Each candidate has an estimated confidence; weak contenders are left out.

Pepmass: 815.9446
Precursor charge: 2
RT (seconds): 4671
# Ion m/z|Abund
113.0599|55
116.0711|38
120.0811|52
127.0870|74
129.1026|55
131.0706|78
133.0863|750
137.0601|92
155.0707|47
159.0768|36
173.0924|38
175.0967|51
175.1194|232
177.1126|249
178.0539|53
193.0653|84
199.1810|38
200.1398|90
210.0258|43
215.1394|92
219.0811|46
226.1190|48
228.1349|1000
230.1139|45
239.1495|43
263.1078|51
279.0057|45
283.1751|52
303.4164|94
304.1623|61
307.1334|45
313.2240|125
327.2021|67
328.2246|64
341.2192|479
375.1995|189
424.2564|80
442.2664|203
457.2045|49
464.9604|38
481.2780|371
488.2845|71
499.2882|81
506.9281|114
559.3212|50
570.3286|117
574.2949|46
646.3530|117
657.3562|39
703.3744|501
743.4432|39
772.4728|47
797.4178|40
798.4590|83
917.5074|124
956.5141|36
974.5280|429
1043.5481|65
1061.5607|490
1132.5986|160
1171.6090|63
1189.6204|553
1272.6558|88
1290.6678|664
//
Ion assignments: 159.0768 int(TG) | 175.1194 y1 | 200.1398 a2 | 215.1394 int(IT) | 228.1349 b2 | 230.1139 int(TGA) | 304.1623 y2 | 313.2240 a3 | 328.2246 int(LIT) | 341.2192 b3 | 375.1995 y3 | 424.2564 b4-H2O | 442.2664 b4 | 481.2780 b5-H2O | 488.2845 y4 | 499.2882 b5 | 559.3212 y5 | 570.3286 b6 | 646.3530 y6 | 657.3562 b7 | 703.3744 y7 | 797.4178 b9-H2O | 917.5074 y9 | 956.5141 y10-H2O | 974.5280 y10 | 1043.5481 y11-H2O | 1061.5607 y11 | 1132.5986 y12 | 1171.6090 y13-H2O | 1189.6204 y13 | 1272.6558 y14-H2O | 1290.6678 y14
Best candidate: (+43.01)-ALITGASGTLGSAIAER, very likely, 90%
PTMs: carbamylation on the N-terminus
Molecular formula: C68H119N21O25
Matched intensity: 71%
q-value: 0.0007
Neutral mass: 1629.875 Da

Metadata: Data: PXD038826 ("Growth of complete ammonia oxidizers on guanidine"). Sampled organism(s): Candidatus Nitrospira inopinata. Digestion protease: trypsin. Tandem mass spectra were obtained on Q Exactive HF by means of HCD fragmentation.